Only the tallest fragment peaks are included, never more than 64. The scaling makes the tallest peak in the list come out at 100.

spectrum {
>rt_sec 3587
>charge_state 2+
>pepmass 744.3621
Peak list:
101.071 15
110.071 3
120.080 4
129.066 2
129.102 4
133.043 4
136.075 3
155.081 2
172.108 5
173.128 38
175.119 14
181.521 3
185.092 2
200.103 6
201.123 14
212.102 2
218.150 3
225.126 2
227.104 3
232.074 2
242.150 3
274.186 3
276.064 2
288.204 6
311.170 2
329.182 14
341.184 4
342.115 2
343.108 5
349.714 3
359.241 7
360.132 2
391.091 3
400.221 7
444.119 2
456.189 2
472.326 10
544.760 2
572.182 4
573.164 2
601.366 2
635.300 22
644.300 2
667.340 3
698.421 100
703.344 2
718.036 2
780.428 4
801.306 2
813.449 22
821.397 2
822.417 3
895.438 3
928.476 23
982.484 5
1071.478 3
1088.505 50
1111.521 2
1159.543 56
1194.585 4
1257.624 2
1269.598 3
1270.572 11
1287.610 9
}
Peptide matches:
  SLQAC(cam)DDPELALR: almost certain
PTMs: carbamidomethylation on C5
Molecular formula: C61H102N18O23S
Monoisotopic mass: 1486.7086 Da
Share of listed intensity explained: 84%
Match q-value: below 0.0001
Protein: O-acyltransferase WSD1 C-terminal domain-containing protein (TGME49_255980, S8GBI9)
Position in protein: 496-508
Protein's organism: Toxoplasma gondii
Precursor neutral mass: 1486.710 Da
Order taken from the database: S1-L2
Interpreted peaks:
175.119,y1
288.204,y2
359.241,y3
472.326,y4
601.366,y5
698.421,y6
349.714,y6²⁺
813.449,y7
928.476,y8
1088.505,y9
544.760,y9²⁺
1159.543,y10
1287.610,y11
644.300,y11²⁺
201.123,b2
329.182,b3
400.221,b4
1071.478,y9-NH3
1269.598,y11-H2O
1270.572,y11-NH3
635.300,y11-H2O²⁺
311.170,b3-H2O
173.128,a2
172.108,int(QA-CO)
200.103,int(QA)
227.104,int(PE)
232.074,int(AC(cam))
242.150,int(LQ)
276.064,int(C(cam)D)
360.132,int(QAC(cam))
391.091,int(C(cam)DD)
101.071,imm. Q
133.043,imm. C(cam)

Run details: The specimen is from Toxoplasma gondii ME49. Recorded for this sample: strain: ME49; extract: in-gel tryptic digest. Digestion of the proteins employed trypsin. Data acquired on Orbitrap Eclipse.